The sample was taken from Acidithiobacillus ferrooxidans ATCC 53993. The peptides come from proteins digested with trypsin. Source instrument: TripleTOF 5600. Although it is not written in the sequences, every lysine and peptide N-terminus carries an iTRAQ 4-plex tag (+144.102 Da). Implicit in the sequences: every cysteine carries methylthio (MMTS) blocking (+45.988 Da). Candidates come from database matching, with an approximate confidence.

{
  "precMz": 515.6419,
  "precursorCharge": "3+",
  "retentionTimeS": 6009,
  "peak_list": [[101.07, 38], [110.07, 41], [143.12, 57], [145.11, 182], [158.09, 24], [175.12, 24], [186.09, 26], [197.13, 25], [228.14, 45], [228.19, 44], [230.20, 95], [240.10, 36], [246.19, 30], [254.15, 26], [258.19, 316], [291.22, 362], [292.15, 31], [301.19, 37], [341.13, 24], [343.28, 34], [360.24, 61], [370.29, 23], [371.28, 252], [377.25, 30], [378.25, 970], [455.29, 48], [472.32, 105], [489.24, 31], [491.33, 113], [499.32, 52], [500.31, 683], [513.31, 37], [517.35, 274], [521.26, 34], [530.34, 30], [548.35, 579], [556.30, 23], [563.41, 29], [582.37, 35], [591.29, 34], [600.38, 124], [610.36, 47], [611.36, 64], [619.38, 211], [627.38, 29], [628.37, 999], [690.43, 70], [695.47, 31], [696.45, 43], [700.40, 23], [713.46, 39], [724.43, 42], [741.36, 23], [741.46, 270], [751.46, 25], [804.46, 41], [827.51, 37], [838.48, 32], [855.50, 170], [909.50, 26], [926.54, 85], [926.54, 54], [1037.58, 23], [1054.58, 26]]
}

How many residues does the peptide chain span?
Residue count: 12.

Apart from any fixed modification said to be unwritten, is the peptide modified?
No modification to report.

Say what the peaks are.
{"628.37": "b4+", "378.25": "y2+", "500.31": "b3+", "548.35": "y4+", "291.22": "y1+", "258.19": "b1+", "741.46": "b5+", "371.28": "b2+", "619.38": "y5+", "855.50": "b6+", "600.38": "a4+", "491.33": "y3+", "472.32": "a3+", "230.20": "a1+", "690.43": "y6+", "611.36": "b4-NH3+", "926.54": "b7+", "610.36": "b4-H2O+", "724.43": "b5-NH3+", "804.46": "y7+", "301.19": "y5-H2O++", "827.51": "a6+", "343.28": "a2+", "838.48": "b6-NH3+", "530.34": "y4-H2O+", "186.09": "int(NA)", "1054.58": "b9+", "1037.58": "b9-NH3+"}

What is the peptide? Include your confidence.
LLEQLNAAGISK (99%)